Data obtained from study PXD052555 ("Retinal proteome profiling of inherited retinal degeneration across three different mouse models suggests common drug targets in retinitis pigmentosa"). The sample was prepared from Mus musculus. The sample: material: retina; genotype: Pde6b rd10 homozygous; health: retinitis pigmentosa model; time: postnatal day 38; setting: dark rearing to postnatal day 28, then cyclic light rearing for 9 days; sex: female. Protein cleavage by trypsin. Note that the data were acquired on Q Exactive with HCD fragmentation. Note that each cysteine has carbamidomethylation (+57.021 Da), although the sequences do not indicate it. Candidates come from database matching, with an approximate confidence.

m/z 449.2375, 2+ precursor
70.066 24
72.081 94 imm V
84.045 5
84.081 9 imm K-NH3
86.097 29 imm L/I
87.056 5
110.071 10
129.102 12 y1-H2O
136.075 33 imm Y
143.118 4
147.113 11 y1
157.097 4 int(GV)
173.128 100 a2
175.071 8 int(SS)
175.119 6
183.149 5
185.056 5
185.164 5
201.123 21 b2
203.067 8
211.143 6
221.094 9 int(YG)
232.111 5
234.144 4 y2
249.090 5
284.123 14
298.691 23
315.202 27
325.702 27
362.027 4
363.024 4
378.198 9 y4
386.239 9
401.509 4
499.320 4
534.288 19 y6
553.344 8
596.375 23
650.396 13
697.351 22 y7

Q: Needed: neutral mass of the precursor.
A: In daltons, 896.460, from (m/z − 1.00728) × 2.

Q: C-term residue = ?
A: Lysine, written K.

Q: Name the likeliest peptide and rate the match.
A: SLYGVGSSK
Match probability: 99%
Alternative assignments: none
Probably co-isolated: DSVPLAPAK, charge 2, m/z 449.26; its peaks: b2 203.07, y3 315.20, y4 386.24, y5 499.32, y6 596.38